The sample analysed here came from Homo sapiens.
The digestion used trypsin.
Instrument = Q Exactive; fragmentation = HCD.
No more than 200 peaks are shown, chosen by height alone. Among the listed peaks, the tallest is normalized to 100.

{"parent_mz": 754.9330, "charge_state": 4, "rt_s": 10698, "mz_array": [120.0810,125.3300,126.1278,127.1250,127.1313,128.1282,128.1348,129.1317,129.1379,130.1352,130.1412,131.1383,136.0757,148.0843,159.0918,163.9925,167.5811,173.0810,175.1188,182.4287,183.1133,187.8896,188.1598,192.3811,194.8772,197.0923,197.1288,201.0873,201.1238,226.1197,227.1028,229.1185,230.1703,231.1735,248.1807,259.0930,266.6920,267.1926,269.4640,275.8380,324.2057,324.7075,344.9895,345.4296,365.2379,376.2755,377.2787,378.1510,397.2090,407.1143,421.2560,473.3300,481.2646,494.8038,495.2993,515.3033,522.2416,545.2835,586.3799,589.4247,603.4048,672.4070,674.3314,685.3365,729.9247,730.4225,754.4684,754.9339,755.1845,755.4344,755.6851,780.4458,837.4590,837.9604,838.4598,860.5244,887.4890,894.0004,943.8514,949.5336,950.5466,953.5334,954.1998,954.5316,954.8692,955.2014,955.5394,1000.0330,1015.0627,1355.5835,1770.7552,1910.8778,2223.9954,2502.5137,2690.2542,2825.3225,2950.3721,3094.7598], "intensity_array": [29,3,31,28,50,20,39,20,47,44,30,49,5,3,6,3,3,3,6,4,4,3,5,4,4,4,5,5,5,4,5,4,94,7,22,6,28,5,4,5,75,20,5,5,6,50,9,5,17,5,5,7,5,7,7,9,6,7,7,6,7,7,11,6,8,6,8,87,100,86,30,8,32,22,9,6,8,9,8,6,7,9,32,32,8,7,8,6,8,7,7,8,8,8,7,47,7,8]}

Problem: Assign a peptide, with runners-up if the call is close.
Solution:
1. (+229.16)-NNSELSVLK(+229.16)DDILEILDDRK(+229.16) | 99%

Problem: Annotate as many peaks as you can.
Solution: p++++ isotope (755.1845), intact tag (230.1703), p++++ (754.9339), p++++ 2nd isotope (755.4344), y3++ (324.2057), y1 (376.2755), reporter ion (127.1313), reporter ion (131.1383), reporter ion (129.1379), reporter ion (130.1352), reporter ion (128.1348), b11++ (837.4590), reporter ion (126.1278), reporter ion (130.1412), p++++ 3rd isotope (755.6851), reporter ion (127.1250), y2++ (266.6920), b11++ isotope (837.9604), y3++ isotope (324.7075), reporter ion (128.1282), reporter ion (129.1317), b4 (674.3314), b11++ 2nd isotope (838.4598), b12++ (894.0004), y1 isotope (377.2787), b14++ (1015.0627), y10++ (729.9247), y9++ (672.4070), b13++ (950.5466), b3 (545.2835), y6++ (494.8038), intact tag isotope (231.1735), int. LK(+229.16)D (586.3799), y10++ isotope (730.4225), y2++ isotope (267.1926)